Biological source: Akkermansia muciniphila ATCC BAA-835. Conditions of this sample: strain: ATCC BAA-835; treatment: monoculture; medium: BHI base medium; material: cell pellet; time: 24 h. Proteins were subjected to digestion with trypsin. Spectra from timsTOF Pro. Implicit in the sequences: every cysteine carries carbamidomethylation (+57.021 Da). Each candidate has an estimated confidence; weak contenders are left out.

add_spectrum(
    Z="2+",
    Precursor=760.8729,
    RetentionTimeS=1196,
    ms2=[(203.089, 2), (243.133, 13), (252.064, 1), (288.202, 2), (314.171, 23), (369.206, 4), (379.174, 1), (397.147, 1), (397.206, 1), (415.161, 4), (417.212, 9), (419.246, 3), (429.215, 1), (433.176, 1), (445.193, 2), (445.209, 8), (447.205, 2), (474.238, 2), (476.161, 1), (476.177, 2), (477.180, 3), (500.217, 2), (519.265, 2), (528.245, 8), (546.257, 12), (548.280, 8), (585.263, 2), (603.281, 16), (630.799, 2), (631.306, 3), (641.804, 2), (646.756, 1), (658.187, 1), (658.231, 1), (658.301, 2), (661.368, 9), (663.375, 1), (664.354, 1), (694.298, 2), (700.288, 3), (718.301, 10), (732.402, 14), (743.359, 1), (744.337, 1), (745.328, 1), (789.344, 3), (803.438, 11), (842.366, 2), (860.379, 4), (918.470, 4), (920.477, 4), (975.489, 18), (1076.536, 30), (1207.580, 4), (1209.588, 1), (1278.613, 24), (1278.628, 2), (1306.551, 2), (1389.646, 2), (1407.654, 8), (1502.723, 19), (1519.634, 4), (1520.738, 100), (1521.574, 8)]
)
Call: IEAMTGDAALEMIR (prob. 99%)
Chemical formula: C63H109N17O22S2 | Calculated mass: 1519.7375 Da | Precursor mass error: -4.1 ppm | Cleavages seen: 12 of 13 | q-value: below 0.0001 | Source protein: Alanine--tRNA ligase (alaS, B2UKT4) | Location: 724-737 | Residues whose order the peaks leave open: I13-R14
Fragment annotation: 1520.738: p; 1076.536: y10; 1278.613: y12; 314.171: b3; 975.489: y9; 603.281: b6; 732.402: y6; 243.133: b2; 546.257: b5; 803.438: y7; 718.301: b7; 417.212: a4; 661.368: y5; 1407.654: y13; 548.280: y4; 528.245: b5-H2O; 445.209: b4; 1207.580: y11; 860.379: b9; 918.470: y8; 789.344: b8; 700.288: b7-H2O; 631.306: y12-NH3(2+); 419.246: y3; 630.799: y12-H2O(2+); 585.263: b6-H2O; 842.366: b9-H2O; 288.202: y2; 1389.646: y13-H2O; 433.176: internal EAMT